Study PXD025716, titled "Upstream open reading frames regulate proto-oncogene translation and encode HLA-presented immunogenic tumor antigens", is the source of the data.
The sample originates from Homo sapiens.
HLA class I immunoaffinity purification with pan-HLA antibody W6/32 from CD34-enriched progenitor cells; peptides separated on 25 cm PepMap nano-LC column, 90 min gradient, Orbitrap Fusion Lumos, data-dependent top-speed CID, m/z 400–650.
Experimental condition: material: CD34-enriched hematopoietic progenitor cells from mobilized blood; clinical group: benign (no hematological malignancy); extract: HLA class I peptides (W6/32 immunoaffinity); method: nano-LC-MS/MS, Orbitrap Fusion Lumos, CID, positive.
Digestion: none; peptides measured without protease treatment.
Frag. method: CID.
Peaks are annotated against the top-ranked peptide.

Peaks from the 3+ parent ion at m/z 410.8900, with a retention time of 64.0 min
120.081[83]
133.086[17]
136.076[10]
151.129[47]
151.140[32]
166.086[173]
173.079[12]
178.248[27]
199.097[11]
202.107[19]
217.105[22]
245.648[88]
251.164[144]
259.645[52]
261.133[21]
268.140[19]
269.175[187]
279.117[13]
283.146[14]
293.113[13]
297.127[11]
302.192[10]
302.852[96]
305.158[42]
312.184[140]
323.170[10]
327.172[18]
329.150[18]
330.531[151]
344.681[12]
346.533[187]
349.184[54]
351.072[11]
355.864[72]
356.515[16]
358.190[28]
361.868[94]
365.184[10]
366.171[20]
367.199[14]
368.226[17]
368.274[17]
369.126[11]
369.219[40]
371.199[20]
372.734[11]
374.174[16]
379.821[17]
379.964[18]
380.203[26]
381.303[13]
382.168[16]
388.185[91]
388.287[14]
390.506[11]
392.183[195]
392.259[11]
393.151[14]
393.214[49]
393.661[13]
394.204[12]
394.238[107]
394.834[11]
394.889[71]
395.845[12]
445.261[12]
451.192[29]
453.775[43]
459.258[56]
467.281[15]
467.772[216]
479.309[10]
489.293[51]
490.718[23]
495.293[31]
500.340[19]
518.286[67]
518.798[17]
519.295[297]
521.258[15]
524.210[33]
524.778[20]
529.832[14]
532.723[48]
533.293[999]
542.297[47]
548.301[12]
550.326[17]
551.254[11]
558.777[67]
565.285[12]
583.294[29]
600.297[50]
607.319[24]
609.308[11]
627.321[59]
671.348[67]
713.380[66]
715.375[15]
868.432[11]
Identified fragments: 166.09 (y1 +F), 297.13 (y2 +M), 600.30 (y4 +RF), 713.38 (y5 +L), 268.14 (b2 +[-17.0265]-QR), 518.29 (b4 +IH), 259.65 (b4++), 394.24 (b6++ +LR), 467.77 (b7++ +F), 533.29 (b8++ +M), 279.12 (y2-H2O), 459.26 (b7-NH3++), 524.78 (b8-NH3++), 548.30 (internal LRFM), 120.08 (F immonium)
Possible sequences:
1. [-17.0265]-QRIHLRFMF: very strong
Calculated monoisotopic mass: 1229.6492 Da
Mass error: -0.8 ppm
Matched intensity: 36%
Bonds covered: 6 of 8
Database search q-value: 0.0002
From protein: Dedicator of cytokinesis protein 2 (DOCK2, Q92608)
Location: 503-511
Precursor neutral mass: 1229.648 Da